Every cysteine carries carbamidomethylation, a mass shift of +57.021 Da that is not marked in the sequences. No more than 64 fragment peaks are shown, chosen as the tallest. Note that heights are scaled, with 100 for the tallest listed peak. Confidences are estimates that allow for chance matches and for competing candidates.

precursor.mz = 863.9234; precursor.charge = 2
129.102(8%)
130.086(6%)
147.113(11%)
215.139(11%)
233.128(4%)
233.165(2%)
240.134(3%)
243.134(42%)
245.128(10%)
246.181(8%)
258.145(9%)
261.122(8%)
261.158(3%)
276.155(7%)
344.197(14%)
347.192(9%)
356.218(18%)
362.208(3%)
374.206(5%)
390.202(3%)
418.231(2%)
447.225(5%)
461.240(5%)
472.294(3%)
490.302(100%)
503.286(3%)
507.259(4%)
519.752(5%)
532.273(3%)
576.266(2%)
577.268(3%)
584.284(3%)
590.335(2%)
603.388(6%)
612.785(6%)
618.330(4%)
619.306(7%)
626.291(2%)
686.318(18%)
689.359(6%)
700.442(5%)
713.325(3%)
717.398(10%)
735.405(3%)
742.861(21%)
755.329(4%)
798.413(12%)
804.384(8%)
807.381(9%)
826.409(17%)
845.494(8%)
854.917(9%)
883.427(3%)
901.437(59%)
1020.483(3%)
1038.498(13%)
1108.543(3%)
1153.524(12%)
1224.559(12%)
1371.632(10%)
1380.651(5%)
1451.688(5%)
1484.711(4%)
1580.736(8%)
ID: IEIFADHPGQSGGAAEK 0.99
Modified residues: none; Molecular formula: C75H115N21O26; Mass error: +0.0 ppm; Backbone bonds with an ion: 14 of 16; Species: Psylliodes chrysocephalus; Peptide ends: one end was not made by the enzyme; Stretches of unproven order: G9-Q10
Explained peaks: 129.102 y1-H2O; 130.086 y1-NH3; 147.113 y1; 215.139 a2; 233.165 int. IF-CO; 243.134 b2; 258.145 y2-H2O; 261.158 int. IF; 276.155 y2; 347.192 y3; 356.218 b3; 390.202 int. EIF; 418.231 y4; 447.225 int. IFAD; 461.240 int. EIFA; 503.286 b4; 519.752 y11 2+; 532.273 y6; 577.268 y12 2+; 612.785 y13 2+; 619.306 y7; 686.318 y14 2+; 742.861 y15 2+; 798.413 a7; 804.384 y9; 807.381 y16 2+; 826.409 b7; 854.917 precursor-H2O 2+; 883.427 y10-H2O; 901.437 y10; 1020.483 y11-H2O; 1038.498 y11; 1108.543 b10; 1153.524 y12; 1224.559 y13; 1371.632 y14; 1380.651 b14; 1451.688 b15; 1484.711 y15; 1580.736 b16

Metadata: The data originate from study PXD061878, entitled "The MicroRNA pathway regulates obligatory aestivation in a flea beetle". The sample derives from Psylliodes chrysocephalus. Conditions of this sample: material: whole body, adult females (pool of 4). For digestion, trypsin was used. The measurements used Q Exactive as the mass spectrometer and HCD for fragmentation.